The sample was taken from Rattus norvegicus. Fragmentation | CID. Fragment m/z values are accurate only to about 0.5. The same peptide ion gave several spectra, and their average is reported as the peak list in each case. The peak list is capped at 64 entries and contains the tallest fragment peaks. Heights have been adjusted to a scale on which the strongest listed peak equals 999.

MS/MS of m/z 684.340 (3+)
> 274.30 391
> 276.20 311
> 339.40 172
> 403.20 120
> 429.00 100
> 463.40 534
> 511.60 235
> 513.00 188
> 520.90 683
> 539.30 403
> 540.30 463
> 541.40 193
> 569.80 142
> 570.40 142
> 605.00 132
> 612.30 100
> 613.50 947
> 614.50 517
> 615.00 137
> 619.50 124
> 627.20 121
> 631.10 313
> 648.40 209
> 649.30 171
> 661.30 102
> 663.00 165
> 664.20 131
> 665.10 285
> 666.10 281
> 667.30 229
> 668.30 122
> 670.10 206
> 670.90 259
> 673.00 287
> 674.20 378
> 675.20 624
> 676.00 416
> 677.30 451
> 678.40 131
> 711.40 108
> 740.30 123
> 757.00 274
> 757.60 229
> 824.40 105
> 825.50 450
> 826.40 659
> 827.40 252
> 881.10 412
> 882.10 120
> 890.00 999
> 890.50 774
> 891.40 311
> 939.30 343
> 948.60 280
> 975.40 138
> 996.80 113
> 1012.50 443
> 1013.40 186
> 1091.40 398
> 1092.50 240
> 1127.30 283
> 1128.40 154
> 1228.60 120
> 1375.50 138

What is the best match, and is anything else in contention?
RPGTSLVDADDTFHHQVR (confidence 0.99)

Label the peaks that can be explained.
274.30,y(2) +VR
539.30,y(4) +HQ
613.50,y(10)++
670.90,y(11)++ +D
612.30,b(6)
711.40,b(7) +V
826.40,b(8) +D
1012.50,b(10) +AD
1228.60,b(12) +DT
615.00,b(12)++
1375.50,b(13) +F
757.00,b(14)++ +H
825.50,b(15)++ +H
939.30,b(17)++ +QV
827.40,b(8) isotope
1013.40,b(10) isotope

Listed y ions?
y2, y4, y10 and y11.

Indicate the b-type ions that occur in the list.
b6, b7, b8, b10, b12, b13, b14, b15 and b17.